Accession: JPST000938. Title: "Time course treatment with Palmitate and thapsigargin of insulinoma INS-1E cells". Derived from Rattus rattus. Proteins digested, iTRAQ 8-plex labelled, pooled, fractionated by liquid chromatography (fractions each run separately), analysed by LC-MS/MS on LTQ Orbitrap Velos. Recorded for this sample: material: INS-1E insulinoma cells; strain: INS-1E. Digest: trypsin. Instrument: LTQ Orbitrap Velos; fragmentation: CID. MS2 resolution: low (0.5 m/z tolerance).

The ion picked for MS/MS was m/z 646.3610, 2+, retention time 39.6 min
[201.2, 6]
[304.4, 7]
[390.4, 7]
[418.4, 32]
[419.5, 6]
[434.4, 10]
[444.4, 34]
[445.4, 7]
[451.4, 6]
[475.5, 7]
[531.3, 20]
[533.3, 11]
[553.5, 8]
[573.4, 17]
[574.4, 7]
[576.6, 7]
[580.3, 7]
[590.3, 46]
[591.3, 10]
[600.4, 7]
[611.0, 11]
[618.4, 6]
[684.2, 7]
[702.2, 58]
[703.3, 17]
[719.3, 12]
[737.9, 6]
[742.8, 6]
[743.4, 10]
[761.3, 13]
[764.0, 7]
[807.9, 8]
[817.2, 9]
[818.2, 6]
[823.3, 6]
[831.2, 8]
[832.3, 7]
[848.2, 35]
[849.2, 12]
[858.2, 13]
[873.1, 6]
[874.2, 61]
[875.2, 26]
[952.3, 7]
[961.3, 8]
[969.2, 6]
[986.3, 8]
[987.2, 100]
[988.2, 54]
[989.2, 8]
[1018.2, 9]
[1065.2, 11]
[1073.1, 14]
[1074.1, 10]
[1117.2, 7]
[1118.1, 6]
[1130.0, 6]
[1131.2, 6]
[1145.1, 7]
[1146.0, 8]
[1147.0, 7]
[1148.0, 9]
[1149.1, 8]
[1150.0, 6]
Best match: [+304.2054]-LGDEEIGVR
Confidence: 99%
PTMs: an iTRAQ 8-plex tag on the N-terminus; Error: -0.9 ppm; Explained intensity: 46%; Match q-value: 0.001; Precursor neutral mass: 1290.707 Da
Interpreted peaks: {"y4": 444.4, "y5": 573.4, "y6": 702.2, "y7": 817.2, "y8": 874.2, "b1": 418.4, "b3": 590.3, "b4": 719.3, "b5": 848.2, "b6": 961.3, "b7": 1018.2, "y6-H2O": 684.2, "b1 M+1": 419.5, "y4 M+1": 445.4, "y5 M+1": 574.4, "b3 M+1": 591.3, "y6 M+1": 703.3, "y7 M+1": 818.2, "b5 M+1": 849.2, "y8 M+1": 875.2}